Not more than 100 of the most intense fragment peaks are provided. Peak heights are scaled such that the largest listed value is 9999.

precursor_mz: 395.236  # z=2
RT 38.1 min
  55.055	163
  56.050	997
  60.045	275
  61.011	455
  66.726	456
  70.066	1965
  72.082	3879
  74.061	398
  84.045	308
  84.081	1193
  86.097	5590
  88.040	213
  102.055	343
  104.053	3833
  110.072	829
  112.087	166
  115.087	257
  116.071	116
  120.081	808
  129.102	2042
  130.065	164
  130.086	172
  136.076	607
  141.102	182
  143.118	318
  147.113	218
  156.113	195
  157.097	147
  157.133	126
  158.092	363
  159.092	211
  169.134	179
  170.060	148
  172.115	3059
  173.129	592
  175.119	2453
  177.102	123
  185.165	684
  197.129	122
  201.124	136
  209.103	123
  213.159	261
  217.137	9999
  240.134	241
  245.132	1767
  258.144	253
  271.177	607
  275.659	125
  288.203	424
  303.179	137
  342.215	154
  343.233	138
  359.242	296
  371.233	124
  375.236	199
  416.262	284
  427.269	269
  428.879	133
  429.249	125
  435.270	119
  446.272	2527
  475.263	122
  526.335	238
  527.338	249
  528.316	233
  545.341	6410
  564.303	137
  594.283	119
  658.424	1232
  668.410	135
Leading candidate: MIVSALR (99%)
Modifications: none
Molecular formula: C34H64N10O9S
Calculated mass: 788.4578 Da
Explained intensity: 68%
Backbone bonds with an ion: 6 of 6
From protein: Methylenetetrahydrofolate reductase (metF, Q1D7X5)
Residues: 281-287
Order not fixed by the main ion series: none
Fragment matches: 175.119: y1, 288.203: y2, 359.242: y3, 446.272: y4, 545.341: y5, 658.424: y6, 245.132: b2, 158.092: y1-NH3, 271.177: y2-NH3, 342.215: y3-NH3, 429.249: y4-NH3, 528.316: y5-NH3, 217.137: a2, 185.165: IV-CO internal, 213.159: IV internal, 240.134: VSA-H2O internal, 258.144: VSA internal, 60.045: imm(S), 72.082: imm(V), 86.097: imm(L/I), 104.053: imm(M), 112.087: imm(R-NH3)

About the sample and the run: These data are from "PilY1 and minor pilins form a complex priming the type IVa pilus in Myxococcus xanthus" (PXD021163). Source organism: Myxococcus xanthus DK 1622. The sample: strain: DK1622 derivative. Proteins were proteolysed with trypsin. Recorded on Q Exactive.